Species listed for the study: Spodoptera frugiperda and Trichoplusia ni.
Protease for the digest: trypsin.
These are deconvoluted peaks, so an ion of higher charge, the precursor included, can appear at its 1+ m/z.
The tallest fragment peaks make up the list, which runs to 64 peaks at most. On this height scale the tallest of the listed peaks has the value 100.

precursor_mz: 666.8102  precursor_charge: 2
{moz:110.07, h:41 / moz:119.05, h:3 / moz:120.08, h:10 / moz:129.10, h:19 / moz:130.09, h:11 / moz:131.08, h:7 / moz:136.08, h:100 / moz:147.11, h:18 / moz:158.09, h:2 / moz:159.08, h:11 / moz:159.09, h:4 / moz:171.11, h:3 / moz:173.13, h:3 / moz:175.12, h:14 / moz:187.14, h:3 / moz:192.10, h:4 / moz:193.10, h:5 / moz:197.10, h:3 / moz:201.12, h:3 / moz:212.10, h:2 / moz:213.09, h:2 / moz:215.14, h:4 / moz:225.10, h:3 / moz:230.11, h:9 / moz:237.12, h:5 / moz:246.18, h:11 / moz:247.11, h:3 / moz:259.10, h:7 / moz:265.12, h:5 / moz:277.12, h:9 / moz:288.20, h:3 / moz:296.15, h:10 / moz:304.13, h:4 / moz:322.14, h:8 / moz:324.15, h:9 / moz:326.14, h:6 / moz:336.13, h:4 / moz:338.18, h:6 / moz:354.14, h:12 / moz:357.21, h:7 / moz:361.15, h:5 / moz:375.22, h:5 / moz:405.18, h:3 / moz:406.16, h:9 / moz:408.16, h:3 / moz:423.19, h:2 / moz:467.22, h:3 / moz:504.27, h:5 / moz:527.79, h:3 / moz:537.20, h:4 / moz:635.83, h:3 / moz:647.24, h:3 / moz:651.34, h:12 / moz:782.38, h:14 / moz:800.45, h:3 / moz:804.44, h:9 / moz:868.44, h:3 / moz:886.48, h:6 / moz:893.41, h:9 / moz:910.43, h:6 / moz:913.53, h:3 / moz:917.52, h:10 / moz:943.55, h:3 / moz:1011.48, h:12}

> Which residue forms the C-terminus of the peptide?
K, that is, lysine.

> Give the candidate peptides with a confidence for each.
TGYTQMFEEVK
Certainty: confident, 99%

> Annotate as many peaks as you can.
147.11	y_1+
246.18	y_2+
375.22	y_3+
504.27	y_4+
651.34	y_5+
782.38	y_6+
910.43	y_7+
1011.48	y_8+
159.08	b_2+
322.14	b_3+
423.19	b_4+
129.10	y_1-H2O+
130.09	y_1-NH3+
357.21	y_3-H2O+
893.41	y_7-NH3+
304.13	b_3-H2O+
405.18	b_4-H2O+
131.08	a_2+
212.10	int(TQ-H2O)
230.11	int(TQ)
237.12	int(YT-CO)
247.11	int(YT-H2O)
265.12	int(YT)
277.12	int(FE)
361.15	int(TQM)
406.16	int(FEE)
408.16	int(MFE)
537.20	int(MFEE)
120.08	imm. F
136.08	imm. Y

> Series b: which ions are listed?
b2, b3 and b4.